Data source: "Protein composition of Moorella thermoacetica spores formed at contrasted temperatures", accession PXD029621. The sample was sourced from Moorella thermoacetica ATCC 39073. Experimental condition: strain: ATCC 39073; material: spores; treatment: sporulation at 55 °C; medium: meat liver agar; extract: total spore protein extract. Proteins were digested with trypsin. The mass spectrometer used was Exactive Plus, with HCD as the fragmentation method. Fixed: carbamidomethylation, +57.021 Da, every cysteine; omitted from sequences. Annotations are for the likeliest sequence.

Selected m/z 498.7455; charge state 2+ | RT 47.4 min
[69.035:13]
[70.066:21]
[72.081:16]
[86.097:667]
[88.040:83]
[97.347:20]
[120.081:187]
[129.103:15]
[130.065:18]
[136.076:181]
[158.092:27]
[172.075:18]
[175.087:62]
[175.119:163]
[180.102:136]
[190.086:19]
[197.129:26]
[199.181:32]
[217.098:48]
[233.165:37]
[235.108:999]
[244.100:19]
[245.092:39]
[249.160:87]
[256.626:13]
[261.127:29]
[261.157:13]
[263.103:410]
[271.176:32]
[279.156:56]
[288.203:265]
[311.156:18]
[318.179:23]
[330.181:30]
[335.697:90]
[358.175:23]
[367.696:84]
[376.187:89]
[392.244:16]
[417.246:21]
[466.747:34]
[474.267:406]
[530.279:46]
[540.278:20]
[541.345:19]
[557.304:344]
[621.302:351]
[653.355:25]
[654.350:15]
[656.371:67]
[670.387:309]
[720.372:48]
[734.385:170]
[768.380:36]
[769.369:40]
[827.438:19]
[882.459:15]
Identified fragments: y1 (175.12), y2 (288.20), y3 (417.25), y4 (474.27), y5 (621.30), y5(2+) (311.16), y6 (734.39), y6(2+) (367.70), b2 (263.10), b3 (376.19), y1-NH3 (158.09), y2-NH3 (271.18), y5-CH4SO (557.30), y5-CH4SO(2+) (279.16), y6-CH4SO (670.39), y6-CH4SO(2+) (335.70), b2-H2O (245.09), b3-H2O (358.18), a1 (88.04), a2 (235.11), precursor-CH4SO(2+) (466.75), int(FL-CO) (233.17), int(LM[Oxidation]) (261.13), int(FL) (261.16), imm(L/I) (86.10), imm(F) (120.08)
Putative peptide: DFLM[Oxidation]GEIR (0.99)
PTMs: oxidation on M4 | Elemental formula: C43H69N11O14S | Backbone bonds with an ion: 6 of 7 | Residues whose order the peaks leave open: D1-F2